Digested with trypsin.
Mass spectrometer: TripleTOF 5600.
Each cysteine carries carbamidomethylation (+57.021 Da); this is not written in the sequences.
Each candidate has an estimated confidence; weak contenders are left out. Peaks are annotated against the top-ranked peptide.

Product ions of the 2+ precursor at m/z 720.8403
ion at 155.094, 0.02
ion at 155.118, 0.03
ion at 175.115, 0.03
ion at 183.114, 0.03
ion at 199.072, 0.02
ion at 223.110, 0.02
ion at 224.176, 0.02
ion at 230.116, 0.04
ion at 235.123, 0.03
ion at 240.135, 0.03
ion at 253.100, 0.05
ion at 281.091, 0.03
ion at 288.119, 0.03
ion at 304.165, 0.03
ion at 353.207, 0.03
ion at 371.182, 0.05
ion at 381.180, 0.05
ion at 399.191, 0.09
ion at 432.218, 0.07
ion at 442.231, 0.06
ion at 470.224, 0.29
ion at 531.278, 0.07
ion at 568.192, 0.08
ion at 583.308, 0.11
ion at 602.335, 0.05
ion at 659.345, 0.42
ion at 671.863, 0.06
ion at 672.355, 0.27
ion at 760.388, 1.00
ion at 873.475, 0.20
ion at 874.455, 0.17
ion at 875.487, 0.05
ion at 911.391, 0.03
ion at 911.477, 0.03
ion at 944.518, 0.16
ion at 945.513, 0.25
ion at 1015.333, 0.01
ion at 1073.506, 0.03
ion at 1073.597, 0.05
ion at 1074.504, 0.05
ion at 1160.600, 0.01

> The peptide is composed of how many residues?
Its length is 13 residues.

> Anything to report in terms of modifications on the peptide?
Yes, report phosphorylation on S1.

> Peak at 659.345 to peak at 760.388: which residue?
Measured gap 101.043 versus residue mass 101.048: a match to threonine (T).

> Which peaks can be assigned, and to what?
  304.165 y2 +ER
  432.218 y3 +Q
  602.335 y5 +AV
  659.345 y6 +G
  760.388 y7 +T
  873.475 y8 +I
  944.518 y9 +A
  1160.600 y11 +SE
  281.091 b2 +S(ph)L
  568.192 b5 +SEA
  183.114 b2-H3PO4
  399.191 b4-H3PO4
  470.224 b5-H3PO4
  583.308 b6-H3PO4
  911.477 b10-H3PO4
  671.863 parent-H3PO4^2+
  288.119 SEA internal

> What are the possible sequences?
S(ph)LSEAITGAVQER
P(correct): 0.98